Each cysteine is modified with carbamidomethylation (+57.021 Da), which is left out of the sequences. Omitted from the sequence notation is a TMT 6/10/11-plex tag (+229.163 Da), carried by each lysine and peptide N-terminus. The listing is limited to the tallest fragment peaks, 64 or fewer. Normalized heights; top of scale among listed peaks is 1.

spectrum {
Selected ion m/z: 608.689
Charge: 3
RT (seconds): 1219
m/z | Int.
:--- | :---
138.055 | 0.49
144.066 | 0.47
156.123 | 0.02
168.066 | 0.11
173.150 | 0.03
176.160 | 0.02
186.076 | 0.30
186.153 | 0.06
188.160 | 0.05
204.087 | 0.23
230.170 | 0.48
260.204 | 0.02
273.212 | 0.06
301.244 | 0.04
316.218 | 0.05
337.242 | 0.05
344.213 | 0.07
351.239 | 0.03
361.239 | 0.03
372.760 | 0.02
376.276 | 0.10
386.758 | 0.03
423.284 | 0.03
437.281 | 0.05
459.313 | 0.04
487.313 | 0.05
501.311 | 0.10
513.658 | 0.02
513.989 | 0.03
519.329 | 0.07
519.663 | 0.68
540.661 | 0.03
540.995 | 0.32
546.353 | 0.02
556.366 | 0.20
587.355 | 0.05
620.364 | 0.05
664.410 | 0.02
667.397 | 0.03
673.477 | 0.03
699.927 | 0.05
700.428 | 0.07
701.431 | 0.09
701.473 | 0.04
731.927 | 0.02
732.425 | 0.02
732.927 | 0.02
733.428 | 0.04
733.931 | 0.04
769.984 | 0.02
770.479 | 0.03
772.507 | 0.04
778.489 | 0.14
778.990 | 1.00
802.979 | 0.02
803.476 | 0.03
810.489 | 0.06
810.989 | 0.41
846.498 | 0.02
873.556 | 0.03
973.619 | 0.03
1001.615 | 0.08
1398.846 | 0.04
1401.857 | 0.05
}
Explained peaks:
  376.276 y1 +K
  620.364 y3 +PM[Oxidation]
  344.213 b1 +N
  701.473 b2 +K
  351.239 b2^2
  772.507 b3 +A
  386.758 b3^2
  873.556 b4 +T
  437.281 b4^2
  1001.615 b5 +Q
  501.311 b5^2
  459.313 y2-CH4SO
  556.366 y3-CH4SO
  316.218 a1
  673.477 a2
  973.619 a5
  138.055 oxonium HexNAc fragment
  144.066 oxonium HexNAc fragment
  168.066 oxonium HexNAc-2H2O
  186.076 oxonium HexNAc-H2O
  204.087 oxonium HexNAc
  540.995 Y0^3
  810.989 Y0^2
  587.355 precursor-CH4SO^3
  230.170 tag ion
Candidates: {"NKAT[Glycan:O-HexNAc1]QPM[Oxidation]K": "90%"}
Matched intensity: 55%; Observed mass: 1823.045 Da

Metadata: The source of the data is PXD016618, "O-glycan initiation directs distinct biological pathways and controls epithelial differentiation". The material is from Homo sapiens. Sample conditions: run type: fraction series; strain: HaCaT; material: keratinocyte cell line; extract: Jacalin lectin enriched desialylated O-glycopeptides; method: TMT10plex, Orbitrap Fusion, HCD/ETD; mixed conditions: wild type, GALNT1 knockout, GALNT2 knockout, GALNT3 knockout (three clones each); fraction: high pH fraction 7. Digested with trypsin.